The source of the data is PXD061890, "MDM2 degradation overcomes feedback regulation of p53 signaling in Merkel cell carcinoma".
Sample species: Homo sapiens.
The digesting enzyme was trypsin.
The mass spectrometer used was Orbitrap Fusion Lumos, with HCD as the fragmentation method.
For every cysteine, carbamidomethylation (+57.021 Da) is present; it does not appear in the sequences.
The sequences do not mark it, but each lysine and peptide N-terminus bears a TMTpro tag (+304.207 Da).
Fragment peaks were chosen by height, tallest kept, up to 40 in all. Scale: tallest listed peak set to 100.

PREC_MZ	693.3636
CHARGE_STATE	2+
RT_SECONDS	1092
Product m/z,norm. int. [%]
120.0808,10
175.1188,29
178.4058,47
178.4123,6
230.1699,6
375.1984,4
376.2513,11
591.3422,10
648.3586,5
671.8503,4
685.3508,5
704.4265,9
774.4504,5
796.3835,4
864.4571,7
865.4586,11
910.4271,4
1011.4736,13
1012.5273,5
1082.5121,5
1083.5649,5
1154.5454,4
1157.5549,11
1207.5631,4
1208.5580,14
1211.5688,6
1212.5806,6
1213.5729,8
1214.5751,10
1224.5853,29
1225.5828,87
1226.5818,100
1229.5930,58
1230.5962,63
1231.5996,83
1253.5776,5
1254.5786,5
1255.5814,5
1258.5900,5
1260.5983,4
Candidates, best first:
1. ATNLCFAER [0.90]
Modifications: only the fixed ones
Calculated monoisotopic mass: 1384.7094 Da
Error: +2.4 ppm
Bonds covered: 6 of 8
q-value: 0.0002
Protein's organism: Homo sapiens
Neutral mass: 1384.713 Da
Residues the ladder does not order: T2-N3, A7-E8
Peak identities:
m/z 175.1188: y1
m/z 375.1984: y3
m/z 376.2513: b1
m/z 591.3422: b3
m/z 704.4265: b4
m/z 864.4571: b5
m/z 120.0808: immonium F